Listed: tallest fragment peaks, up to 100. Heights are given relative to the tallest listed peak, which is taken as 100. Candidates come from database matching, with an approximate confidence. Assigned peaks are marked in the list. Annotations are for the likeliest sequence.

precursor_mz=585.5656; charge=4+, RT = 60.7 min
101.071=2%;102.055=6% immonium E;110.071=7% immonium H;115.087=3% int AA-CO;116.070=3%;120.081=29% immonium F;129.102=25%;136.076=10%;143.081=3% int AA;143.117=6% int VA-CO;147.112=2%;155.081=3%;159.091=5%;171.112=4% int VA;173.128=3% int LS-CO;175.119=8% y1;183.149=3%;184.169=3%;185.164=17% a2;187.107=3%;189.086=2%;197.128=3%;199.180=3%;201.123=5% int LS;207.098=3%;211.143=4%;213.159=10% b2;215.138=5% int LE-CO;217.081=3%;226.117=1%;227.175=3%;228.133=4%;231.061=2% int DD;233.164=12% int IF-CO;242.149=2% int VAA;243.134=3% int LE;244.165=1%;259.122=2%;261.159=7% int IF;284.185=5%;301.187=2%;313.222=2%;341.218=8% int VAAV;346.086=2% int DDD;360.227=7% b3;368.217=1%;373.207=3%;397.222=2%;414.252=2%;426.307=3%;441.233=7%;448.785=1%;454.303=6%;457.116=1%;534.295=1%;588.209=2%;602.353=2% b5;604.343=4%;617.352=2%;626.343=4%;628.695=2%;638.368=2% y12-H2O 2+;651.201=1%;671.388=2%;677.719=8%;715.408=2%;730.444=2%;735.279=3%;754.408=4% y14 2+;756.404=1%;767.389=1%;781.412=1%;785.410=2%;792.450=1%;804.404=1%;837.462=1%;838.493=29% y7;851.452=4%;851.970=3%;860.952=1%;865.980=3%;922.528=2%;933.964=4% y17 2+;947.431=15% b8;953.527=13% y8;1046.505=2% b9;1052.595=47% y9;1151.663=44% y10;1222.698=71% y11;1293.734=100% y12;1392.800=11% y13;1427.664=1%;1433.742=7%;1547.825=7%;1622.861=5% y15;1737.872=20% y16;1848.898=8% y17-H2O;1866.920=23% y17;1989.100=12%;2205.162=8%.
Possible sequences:
1. VIFLEDDDVAAVVDGRLSIHR	almost certain
Formula: C103H167N29O33
Calculated monoisotopic mass: 2338.2281 Da
Mass error: +2.2 ppm
Bonds covered: 14 of 20
Protein match: Glutamine--fructose-6-phosphate aminotransferase [isomerizing] 1 (Gfpt1, P47856)
Protein's organism: Mus musculus
Residues whose order the peaks leave open: V1-I2, G15-H20

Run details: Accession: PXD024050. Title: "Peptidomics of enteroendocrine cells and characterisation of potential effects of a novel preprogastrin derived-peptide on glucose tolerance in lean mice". The specimen is from Mus musculus. Enzyme: none (no digestion step). Tandem mass spectra were obtained on Q Exactive.